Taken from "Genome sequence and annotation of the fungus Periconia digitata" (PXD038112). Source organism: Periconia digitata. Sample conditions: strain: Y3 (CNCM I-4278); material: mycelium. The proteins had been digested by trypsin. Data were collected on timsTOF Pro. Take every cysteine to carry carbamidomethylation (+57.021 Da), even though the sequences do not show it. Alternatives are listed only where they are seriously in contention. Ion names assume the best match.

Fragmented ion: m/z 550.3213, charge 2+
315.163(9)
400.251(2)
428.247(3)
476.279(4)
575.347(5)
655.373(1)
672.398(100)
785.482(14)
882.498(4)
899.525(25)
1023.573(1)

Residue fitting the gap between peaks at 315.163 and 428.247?
The observed gap, 113.084, agrees with the residue mass of leucine or isoleucine (L/I), 113.084.

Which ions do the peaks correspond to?
y_4: 476.279
y_5 +V: 575.347
y_6 +P: 672.398
y_7 +L: 785.482
y_8 +N: 899.525
b_3 +SLN: 315.163
b_4 +L: 428.247
y_6-17: 655.373
y_8-17: 882.498
a_4: 400.251

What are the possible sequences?
SLNLPVSTLR
Conf.: very strong